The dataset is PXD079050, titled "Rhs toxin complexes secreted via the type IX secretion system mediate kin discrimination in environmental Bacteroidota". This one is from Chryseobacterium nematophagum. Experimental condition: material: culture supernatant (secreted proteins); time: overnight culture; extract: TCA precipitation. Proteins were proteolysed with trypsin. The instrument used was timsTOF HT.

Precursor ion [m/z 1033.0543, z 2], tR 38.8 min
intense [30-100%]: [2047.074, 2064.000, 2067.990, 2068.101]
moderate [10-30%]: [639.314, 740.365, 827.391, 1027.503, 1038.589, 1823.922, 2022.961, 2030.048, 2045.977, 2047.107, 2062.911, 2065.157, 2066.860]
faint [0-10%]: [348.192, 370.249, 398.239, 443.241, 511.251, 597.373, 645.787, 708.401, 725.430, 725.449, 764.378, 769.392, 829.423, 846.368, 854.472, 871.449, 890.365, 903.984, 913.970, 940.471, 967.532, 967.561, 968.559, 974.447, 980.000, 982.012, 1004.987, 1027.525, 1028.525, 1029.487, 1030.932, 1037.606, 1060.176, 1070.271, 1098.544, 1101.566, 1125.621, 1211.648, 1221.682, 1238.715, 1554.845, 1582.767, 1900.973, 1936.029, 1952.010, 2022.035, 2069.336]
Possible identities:
1. LKQINQELASLSTQYSNK | 0.99
Modifications: none | Chemical formula: C89H149N25O31 | Theoretical neutral mass: 2064.0851 Da | Precursor error: +4.3 ppm | Explained intensity: 30% | Residues the ladder does not order: S16-K18
Annotation: 348.192 [y3] | 511.251 [y4] | 639.314 [y5] | 740.365 [y6] | 827.391 [y7] | 940.471 [y8] | 1027.503 [y9] | 1098.544 [y10] | 1211.648 [y11] | 1582.767 [y14] | 1823.922 [y16] | 1952.010 [y17] | 370.249 [b3] | 597.373 [b5] | 725.430 [b6] | 854.472 [b7] | 967.561 [b8] | 1038.589 [b9] | 1125.621 [b10] | 1238.715 [b11] | 1554.845 [b14] | 708.401 [b6-NH3] | 1221.682 [b11-NH3] | 1900.973 [b17-H2O] | 968.559 [b8 iso1]